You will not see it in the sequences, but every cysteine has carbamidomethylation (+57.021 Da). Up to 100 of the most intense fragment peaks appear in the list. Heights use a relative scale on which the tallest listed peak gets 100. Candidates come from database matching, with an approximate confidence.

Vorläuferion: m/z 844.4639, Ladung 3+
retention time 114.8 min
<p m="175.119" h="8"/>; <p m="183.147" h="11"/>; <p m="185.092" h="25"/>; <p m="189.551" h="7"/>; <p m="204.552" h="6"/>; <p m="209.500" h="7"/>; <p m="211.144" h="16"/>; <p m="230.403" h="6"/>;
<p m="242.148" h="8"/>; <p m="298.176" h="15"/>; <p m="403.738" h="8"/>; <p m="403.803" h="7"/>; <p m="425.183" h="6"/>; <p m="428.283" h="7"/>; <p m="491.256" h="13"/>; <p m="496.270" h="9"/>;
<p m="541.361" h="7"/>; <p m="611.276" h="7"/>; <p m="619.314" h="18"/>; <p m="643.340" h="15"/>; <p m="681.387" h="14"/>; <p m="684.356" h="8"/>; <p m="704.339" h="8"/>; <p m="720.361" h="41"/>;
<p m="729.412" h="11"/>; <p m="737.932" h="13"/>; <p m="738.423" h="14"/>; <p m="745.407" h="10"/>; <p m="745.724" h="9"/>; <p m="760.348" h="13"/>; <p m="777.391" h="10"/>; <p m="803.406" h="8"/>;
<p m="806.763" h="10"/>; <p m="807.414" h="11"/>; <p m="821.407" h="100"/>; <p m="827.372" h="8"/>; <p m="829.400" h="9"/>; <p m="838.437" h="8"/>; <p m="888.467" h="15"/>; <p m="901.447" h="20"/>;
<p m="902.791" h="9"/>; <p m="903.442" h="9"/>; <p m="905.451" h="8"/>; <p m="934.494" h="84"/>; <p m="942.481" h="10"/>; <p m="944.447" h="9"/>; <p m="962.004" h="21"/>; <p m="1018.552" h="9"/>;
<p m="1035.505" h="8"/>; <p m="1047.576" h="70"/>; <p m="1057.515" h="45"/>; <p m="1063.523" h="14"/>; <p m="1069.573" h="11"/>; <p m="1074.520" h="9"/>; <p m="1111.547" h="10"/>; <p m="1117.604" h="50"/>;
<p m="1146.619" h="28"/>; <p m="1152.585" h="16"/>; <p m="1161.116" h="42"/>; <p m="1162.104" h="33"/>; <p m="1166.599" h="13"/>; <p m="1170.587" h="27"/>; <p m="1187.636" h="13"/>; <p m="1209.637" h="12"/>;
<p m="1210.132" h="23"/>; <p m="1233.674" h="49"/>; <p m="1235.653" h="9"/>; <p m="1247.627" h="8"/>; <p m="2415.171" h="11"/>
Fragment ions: y1 = 175.119, y4 = 491.256, y5 = 619.314, y6 = 720.361, y7 = 821.407, y8 = 934.494, y9 = 1047.576, y11 = 1233.674, y12²⁺ = 681.387, y13²⁺ = 737.932, y16²⁺ = 888.467, y17²⁺ = 962.004, y18²⁺ = 1018.552, y20²⁺ = 1117.604, y20³⁺ = 745.407, y21²⁺ = 1161.116, y22²⁺ = 1209.637, y22³⁺ = 806.763, b2 = 211.144, b3 = 298.176, b5 = 496.270, b9 = 942.481, b10 = 1057.515, b11 = 1170.587, y7-H2O = 803.406, y13-NH3²⁺ = 729.412, b7-H2O = 738.423, b11-H2O = 1152.585, b13-H2O²⁺ = 684.356, a2 = 183.147, internal PS = 185.092, internal IKSV = 428.283, internal PSPTLF = 643.340, y22²⁺ 13C = 1210.132
Suggested sequence: IPSPTLFGEDIKSVLLTTQSQTR, probability 0.99
Modified residues: none; Calculated mass: 2530.3643 Da; Matched intensity: 70%; Cleavages seen: 17 of 22; Protein: Sucrase-isomaltase, intestinal (Sis, F8VQM5); Protein positions: 123-145; Measured neutral mass: 2530.370 Da

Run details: Experimental condition: strain: C57BL/6J; material: feces; treatment: 20% casein protein diet. The protease here was trypsin. The peptide ions were fragmented by HCD; the mass spectrometer was Q Exactive HF.